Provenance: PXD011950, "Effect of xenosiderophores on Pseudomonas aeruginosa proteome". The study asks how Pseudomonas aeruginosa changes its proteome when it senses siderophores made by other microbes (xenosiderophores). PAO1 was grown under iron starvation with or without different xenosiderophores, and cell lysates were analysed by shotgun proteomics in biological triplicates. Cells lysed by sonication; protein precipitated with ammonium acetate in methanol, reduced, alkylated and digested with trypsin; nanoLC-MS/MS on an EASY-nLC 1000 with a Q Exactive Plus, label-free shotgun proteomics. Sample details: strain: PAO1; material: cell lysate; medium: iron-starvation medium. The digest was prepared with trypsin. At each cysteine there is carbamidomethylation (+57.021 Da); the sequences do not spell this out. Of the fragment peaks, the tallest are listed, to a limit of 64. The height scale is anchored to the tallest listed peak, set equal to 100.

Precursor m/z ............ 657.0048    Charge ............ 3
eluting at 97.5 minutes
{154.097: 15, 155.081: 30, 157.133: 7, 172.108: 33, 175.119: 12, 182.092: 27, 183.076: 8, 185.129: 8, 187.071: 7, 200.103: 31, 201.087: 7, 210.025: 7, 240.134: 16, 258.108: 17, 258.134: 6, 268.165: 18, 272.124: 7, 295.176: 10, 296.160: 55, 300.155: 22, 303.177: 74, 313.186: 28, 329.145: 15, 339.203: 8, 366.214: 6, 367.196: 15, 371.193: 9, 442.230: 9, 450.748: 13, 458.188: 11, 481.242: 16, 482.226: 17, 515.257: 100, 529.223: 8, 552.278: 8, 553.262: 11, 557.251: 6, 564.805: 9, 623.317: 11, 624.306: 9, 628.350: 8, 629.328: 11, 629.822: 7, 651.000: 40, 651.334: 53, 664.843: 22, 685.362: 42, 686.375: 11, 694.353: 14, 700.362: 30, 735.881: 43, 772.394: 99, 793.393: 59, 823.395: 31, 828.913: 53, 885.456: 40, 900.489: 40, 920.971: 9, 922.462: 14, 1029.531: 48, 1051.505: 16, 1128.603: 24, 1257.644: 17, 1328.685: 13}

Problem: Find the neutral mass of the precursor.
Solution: Result 1967.993 Da; calc: (m/z − 1.00728) × 3.

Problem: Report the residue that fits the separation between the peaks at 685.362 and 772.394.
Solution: Gap: 87.032 | Match: serine (S) | Residue mass: 87.032

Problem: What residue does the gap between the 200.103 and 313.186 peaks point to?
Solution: Spacing 113.083 -> leucine or isoleucine (L/I), residue mass 113.084.

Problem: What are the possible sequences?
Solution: QALADAAAEVEKSGIPDGAR
Posterior probability: 99%

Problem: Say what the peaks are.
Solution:
  175.12 y1
  303.18 y3
  515.26 y5
  258.13 y5(2+)
  685.36 y7
  772.39 y8
  900.49 y9
  450.75 y9(2+)
  1029.53 y10
  1128.60 y11
  564.81 y11(2+)
  1257.64 y12
  629.33 y12(2+)
  1328.69 y13
  664.84 y13(2+)
  700.36 y14(2+)
  735.88 y15(2+)
  793.39 y16(2+)
  828.91 y17(2+)
  885.46 y18(2+)
  920.97 y19(2+)
  200.10 b2
  313.19 b3
  182.09 b2-H2O
  183.08 b2-NH3
  295.18 b3-H2O
  296.16 b3-NH3
  366.21 b4-H2O
  367.20 b4-NH3
  481.24 b5-H2O
  482.23 b5-NH3
  552.28 b6-H2O
  553.26 b6-NH3
  623.32 b7-H2O
  694.35 b8-H2O
  823.40 b9-H2O
  922.46 b10-H2O
  1051.51 b11-H2O
  172.11 a2
  651.00 precursor-H2O(3+)
  651.33 precursor-NH3(3+)
  157.13 AL-CO internal
  185.13 AL internal
  187.07 AD internal
  201.09 AE internal
  258.11 ADA internal
  268.17 GIP internal
  272.12 AAE internal
  300.16 LAD internal
  329.15 ADAA internal
  371.19 ALAD internal

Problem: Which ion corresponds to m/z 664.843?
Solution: The signal at m/z 664.843 is annotated y13(2+): the last 13 residues (AEVEKSGIPDGAR), charge 2+.

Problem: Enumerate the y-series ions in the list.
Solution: y1, y3, y5, y7, y8, y9, y10, y11, y12, y13, y14, y15, y16, y17, y18 and y19.